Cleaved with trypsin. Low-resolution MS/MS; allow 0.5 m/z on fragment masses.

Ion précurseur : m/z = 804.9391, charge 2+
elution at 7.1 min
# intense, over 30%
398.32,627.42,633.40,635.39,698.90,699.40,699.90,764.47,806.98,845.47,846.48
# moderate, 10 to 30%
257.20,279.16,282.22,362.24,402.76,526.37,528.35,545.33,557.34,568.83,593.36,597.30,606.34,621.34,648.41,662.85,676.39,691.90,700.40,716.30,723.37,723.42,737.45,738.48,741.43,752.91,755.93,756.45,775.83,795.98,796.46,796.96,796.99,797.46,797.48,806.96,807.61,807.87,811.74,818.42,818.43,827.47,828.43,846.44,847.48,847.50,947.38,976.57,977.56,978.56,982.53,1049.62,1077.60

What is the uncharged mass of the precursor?
1607.864 Da, i.e. (m/z − 1.00728) × 2.

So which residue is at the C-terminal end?
K, lysine.

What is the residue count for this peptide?
It contains 14 residues.

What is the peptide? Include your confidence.
VLK(+57.02)QTHPDTGISQK
Match confidence: fairly high
Other candidates: none

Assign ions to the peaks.
y2-H2O+	257.20
y3+	362.24
b3+	398.32
b4+	526.37
y11++	606.34
b5+	627.42
y6+	633.40
y12++	698.90
b6+	764.47
precursor-H2O++	795.98
y8-H2O+	827.47
y8+	845.47
y8+ M+1	846.44
b8+	976.57
b8+ M+1	977.56
y9+	982.53
a9+	1049.62
b9+	1077.60